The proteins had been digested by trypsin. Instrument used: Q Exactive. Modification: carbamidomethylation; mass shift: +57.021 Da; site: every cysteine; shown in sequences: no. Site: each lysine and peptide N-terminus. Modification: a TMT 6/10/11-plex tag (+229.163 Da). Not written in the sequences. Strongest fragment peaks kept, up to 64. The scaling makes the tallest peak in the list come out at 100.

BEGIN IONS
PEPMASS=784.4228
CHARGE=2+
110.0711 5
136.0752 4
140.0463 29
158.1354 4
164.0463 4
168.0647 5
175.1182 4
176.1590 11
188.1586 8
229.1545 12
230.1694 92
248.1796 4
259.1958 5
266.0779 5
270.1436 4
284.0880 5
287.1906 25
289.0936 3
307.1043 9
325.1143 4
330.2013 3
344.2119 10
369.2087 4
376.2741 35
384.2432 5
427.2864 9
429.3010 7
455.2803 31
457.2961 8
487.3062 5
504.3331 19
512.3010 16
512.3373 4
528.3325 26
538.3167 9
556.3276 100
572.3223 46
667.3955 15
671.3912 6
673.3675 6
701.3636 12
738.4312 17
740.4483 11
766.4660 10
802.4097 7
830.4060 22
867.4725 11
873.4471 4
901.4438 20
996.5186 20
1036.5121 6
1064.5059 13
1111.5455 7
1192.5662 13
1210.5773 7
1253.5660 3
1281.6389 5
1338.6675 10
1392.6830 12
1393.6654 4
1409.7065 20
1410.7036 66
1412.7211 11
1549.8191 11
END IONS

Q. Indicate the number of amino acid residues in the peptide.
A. 10 residues in total.

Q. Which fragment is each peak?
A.
136.0752: imm(Y)
230.1694: cleaved tag
259.1958: a1
287.1906: b1
344.2119: b2
376.2741: y1
429.3010: a3
457.2961: b3
487.3062: y2-NH3
504.3331: y2
572.3223: b4
667.3955: y3
673.3675: a5
701.3636: b5
738.4312: y4
802.4097: a6
830.4060: b6
867.4725: y5
873.4471: a7
901.4438: b7
996.5186: y6
1036.5121: a8
1064.5059: b8
1111.5455: y7
1192.5662: b9
1281.6389: y9

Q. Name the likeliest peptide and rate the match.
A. GGLDEEAYQK - 99%

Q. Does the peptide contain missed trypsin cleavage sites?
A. Missed cleavages: none.

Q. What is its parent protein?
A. Ketoreductase domain-containing protein (NEMVEDRAFT_v1g96329, A7RWS5), residues 190 to 199.

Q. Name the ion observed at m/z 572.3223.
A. m/z 572.3223 is b4: the first 4 residues (GGLD), charge 1+.

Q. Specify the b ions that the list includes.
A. b1, b2, b3, b4, b5, b6, b7, b8 and b9.